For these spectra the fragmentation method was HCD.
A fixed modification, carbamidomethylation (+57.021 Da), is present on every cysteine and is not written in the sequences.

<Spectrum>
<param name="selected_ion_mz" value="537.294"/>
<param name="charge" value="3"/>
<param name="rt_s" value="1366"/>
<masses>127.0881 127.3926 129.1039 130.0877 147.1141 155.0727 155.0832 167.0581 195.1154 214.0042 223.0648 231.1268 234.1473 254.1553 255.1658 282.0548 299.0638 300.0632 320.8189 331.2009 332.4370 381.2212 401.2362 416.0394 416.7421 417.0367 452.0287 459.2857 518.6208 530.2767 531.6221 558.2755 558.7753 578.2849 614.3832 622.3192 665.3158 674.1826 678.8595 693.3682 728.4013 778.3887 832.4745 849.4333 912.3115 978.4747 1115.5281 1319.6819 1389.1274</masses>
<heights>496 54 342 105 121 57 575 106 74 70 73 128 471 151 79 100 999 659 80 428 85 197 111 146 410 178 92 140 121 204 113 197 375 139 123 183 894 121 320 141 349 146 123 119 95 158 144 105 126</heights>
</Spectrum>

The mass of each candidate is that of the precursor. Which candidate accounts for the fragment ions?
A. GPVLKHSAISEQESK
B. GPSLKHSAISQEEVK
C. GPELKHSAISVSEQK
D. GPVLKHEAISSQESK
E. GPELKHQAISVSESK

GPVLKHEAISSQESK (D). b and y ions with a match: 9 for A, 3 for B, 3 for C, 16 for D and 4 for E.

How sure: 99%
What each peak is: 127.0881: a2, 129.1039: y1-H2O, 130.0877: y1-NH3, 147.1141: y1, 155.0832: b2, 234.1473: y2, 254.1553: b3, 381.2212: b7(2+), 416.7421: b8(2+), 531.6221: parent-NH3(3+), 558.2755: y10(2+), 578.2849: y5, 614.3832: b6-H2O, 622.3192: y11(2+), 665.3158: y6, 678.8595: y12(2+), 728.4013: y13(2+), 778.3887: y7, 832.4745: b8, 849.4333: y8, 978.4747: y9, 1115.5281: y10